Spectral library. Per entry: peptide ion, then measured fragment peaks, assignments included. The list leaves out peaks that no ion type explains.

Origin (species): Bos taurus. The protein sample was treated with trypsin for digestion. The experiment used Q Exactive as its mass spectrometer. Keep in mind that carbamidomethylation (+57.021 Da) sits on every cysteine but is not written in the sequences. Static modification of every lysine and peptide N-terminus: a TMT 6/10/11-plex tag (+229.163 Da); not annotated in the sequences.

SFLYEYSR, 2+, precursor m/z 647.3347
102.05 13 E immonium
112.09 12 R-NH3 immonium
120.08 33 F immonium
136.08 80 Y immonium
158.09 15 y1-NH3
175.12 50 y1
230.17 100 whole tag
245.12 16 y2-NH3
251.10 4 int YS
262.15 6 y2
265.12 4 int YE-CO
289.21 11 a1
293.11 8 int YE
317.20 28 b1
408.19 8 y3-NH3
425.21 18 y3
436.27 6 a2
464.27 18 b2
549.36 9 a3
577.35 26 b3
638.33 7 precursor-H2O 2+
717.32 5 y5
740.42 16 b4
830.40 4 y6
841.47 6 a5
869.46 28 b5
977.47 7 y7
1032.51 5 b6
Match probability: 0.99